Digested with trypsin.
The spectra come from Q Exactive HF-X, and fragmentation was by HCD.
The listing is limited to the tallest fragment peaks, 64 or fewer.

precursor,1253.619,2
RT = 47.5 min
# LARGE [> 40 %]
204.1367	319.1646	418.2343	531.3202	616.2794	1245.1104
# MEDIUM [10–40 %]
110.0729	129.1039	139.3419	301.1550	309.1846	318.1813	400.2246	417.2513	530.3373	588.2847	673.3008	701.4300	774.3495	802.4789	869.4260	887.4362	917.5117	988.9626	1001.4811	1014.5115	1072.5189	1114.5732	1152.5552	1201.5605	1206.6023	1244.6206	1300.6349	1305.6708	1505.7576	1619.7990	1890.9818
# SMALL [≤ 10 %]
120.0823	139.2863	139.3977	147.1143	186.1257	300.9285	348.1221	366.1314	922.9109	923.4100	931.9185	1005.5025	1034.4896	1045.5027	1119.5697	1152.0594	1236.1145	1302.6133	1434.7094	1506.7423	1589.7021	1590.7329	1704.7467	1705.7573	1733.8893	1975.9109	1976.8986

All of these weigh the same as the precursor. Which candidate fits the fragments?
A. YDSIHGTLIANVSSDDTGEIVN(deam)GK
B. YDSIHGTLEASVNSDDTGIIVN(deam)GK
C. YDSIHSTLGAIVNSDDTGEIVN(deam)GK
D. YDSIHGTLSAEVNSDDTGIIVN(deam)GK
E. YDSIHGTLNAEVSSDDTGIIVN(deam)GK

Chosen: E (YDSIHGTLNAEVSSDDTGIIVN(deam)GK). For the b and y ions, the match counts are 15 for A, 22 for B, 12 for C, 23 for D and 29 for E.

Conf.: secure
Explained peaks: imm H at 110.0729 | y(1)-H2O at 129.1039 | y(1) at 147.1143 | y(2)-H2O at 186.1257 | y(2) at 204.1367 | y(3)-H2O at 301.1550 | y(3) at 319.1646 | b(3)-H2O at 348.1221 | b(3) at 366.1314 | y(4)-H2O at 400.2246 | y(4) at 418.2343 | y(5) at 531.3202 | a(5) at 588.2847 | b(5) at 616.2794 | b(6) at 673.3008 | y(7) at 701.4300 | b(7) at 774.3495 | y(8) at 802.4789 | b(8)-H2O at 869.4260 | b(8) at 887.4362 | y(9) at 917.5117 | b(18)-H2O++ at 922.9109 | b(18)-NH3++ at 923.4100 | b(18)++ at 931.9185 | b(9) at 1001.4811 | y(20)-H2O++ at 1005.5025 | y(20)++ at 1014.5115 | b(10) at 1072.5189 | y(22)++ at 1114.5732 | y(11) at 1119.5697 | b(22)++ at 1152.0594 | b(22)++ isotope at 1152.5552 | b(11) at 1201.5605 | y(12) at 1206.6023 | precursor-H2O++ at 1244.6206 | precursor-NH3++ at 1245.1104 | b(12) at 1300.6349 | y(13) at 1305.6708 | y(14) at 1434.7094 | y(15) at 1505.7576 | y(16) at 1619.7990 | b(16) at 1704.7467 | b(16) isotope at 1705.7573 | b(19) at 1975.9109 | b(19) isotope at 1976.8986